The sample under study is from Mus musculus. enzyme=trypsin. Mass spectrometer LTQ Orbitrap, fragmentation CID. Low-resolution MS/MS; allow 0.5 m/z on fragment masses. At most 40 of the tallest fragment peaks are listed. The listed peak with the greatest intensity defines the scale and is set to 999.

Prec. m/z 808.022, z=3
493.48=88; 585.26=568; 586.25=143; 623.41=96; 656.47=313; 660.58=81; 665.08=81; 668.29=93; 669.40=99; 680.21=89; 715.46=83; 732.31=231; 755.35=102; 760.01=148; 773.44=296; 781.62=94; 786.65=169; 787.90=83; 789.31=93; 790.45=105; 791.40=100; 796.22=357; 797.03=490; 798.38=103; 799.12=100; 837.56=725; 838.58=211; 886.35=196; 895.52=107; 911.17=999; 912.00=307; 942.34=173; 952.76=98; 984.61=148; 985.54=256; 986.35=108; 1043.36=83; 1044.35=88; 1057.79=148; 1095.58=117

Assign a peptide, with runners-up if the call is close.
QPDNFFAGGEDC[+57.0215]VVMVAHESGR
Confidence in the match: 0.99

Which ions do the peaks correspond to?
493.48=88 y9(2+); 585.26=568 y5; 586.25=143 y5 13C; 623.41=96 unassigned; 656.47=313 y6; 660.58=81 unassigned; 665.08=81 unassigned; 668.29=93 unassigned; 669.40=99 unassigned; 680.21=89 y12(2+); 715.46=83 unassigned; 732.31=231 b6-NH3; 755.35=102 y7; 760.01=148 unassigned; 773.44=296 y14(2+); 781.62=94 unassigned; 786.65=169 unassigned; 787.90=83 unassigned; 789.31=93 unassigned; 790.45=105 unassigned; 791.40=100 unassigned; 796.22=357 unassigned; 797.03=490 unassigned; 798.38=103 unassigned; 799.12=100 unassigned; 837.56=725 y16(2+); 838.58=211 unassigned; 886.35=196 y8; 895.52=107 unassigned; 911.17=999 y17(2+); 912.00=307 unassigned; 942.34=173 unassigned; 952.76=98 unassigned; 984.61=148 y18(2+); 985.54=256 y9; 986.35=108 y9 13C; 1043.36=83 unassigned; 1044.35=88 unassigned; 1057.79=148 unassigned; 1095.58=117 unassigned

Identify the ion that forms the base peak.
The signal at m/z 911.17 corresponds to y17(2+), namely the last 17 residues (FAGGEDCVVMVAHESGR), charge 2+.

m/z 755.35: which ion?
Assignment for m/z 755.35: y7, i.e. the last 7 residues (VAHESGR), charge 1+.